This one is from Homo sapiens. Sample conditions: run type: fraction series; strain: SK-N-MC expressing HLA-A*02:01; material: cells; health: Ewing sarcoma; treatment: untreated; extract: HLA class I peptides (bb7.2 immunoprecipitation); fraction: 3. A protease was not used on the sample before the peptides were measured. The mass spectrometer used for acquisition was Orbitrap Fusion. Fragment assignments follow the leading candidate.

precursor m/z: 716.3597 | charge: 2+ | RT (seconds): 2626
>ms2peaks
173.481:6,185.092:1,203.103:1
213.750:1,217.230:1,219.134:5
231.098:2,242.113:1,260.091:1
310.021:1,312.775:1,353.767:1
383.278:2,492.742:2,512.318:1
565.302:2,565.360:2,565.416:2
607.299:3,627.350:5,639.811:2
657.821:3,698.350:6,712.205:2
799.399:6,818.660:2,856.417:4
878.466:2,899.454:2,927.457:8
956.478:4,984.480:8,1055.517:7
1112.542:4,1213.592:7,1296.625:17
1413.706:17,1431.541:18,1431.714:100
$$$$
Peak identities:
mz,ion
219.13,y2
383.28,b3
512.32,b4
627.35,b5
799.40,b7
856.42,b8
927.46,b9
984.48,b10
492.74,b10 2+
1055.52,b11
1112.54,b12
1213.59,b13
607.30,b13 2+
657.82,b14 2+
1296.63,b14-H2O
956.48,a10
1431.71,precursor
Rank 1: RIIEDGDGAGAGTTV
Estimated probability: 99%
Also possible: none
Molecular formula: C58H98N18O24 | Intensity explained: 71% | Bond coverage: 11 of 14 | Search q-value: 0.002 | Taxon: Homo sapiens | Measured neutral mass: 1430.705 Da | Order taken from the database: R1-I3, G6-D7